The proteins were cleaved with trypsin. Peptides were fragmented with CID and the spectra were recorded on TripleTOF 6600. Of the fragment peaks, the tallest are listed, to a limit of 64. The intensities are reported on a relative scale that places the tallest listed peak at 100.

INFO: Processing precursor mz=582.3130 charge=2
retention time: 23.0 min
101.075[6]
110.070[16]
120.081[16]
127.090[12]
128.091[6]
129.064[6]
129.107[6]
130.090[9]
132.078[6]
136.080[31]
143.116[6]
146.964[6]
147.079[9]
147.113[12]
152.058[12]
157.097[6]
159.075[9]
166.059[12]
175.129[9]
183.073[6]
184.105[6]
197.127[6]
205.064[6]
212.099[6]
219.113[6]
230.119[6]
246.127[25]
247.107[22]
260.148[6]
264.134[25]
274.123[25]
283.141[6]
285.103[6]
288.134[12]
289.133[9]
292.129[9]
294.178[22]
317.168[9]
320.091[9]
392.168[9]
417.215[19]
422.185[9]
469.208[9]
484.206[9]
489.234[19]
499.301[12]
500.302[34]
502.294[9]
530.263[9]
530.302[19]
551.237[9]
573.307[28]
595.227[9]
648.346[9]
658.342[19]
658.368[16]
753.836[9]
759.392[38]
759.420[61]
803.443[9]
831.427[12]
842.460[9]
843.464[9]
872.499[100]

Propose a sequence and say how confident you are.
- QYLTQINQR 99%

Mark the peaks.
264.134 [a2], 274.123 [b2-H2O], 292.129 [b2], 417.215 [y3], 489.234 [b4-NH3], 530.302 [y4], 573.307 [parent-H2O^2], 658.368 [y5], 759.420 [y6], 872.499 [y7]